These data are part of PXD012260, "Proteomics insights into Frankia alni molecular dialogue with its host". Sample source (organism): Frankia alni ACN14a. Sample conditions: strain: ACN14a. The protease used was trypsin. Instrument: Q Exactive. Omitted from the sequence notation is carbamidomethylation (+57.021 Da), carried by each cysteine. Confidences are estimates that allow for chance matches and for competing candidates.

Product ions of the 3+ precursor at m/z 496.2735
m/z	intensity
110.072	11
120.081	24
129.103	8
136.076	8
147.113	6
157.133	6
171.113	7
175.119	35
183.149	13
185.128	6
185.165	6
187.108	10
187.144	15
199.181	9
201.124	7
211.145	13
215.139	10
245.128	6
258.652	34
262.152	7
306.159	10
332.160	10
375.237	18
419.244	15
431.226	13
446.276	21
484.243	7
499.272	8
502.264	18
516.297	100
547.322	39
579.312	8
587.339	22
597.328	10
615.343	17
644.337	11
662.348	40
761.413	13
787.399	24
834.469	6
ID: SPFVALGDLAPLMR [firm]
Chemical formula: C68H111N17O18S
Calculated monoisotopic mass: 1485.8014 Da
Mass error: -1.8 ppm
Explained intensity: 59%
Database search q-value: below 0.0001
Species: Frankia alni
Observed mass: 1485.799 Da
Order taken from the database: S1-F3, G7-D8
Peak identities: 120.081 [immonium F] | 157.133 [int AL-CO] | 171.113 [int VA] | 175.119 [y1] | 183.149 [int PL-CO] | 185.128 [int AL] | 211.145 [int PL] | 245.128 [int PF] | 258.652 [y4++] | 306.159 [y2] | 332.160 [b3] | 419.244 [y3] | 431.226 [b4] | 499.272 [y4-NH3] | 502.264 [b5] | 516.297 [y4] | 587.339 [y5] | 615.343 [b6] | 787.399 [b8]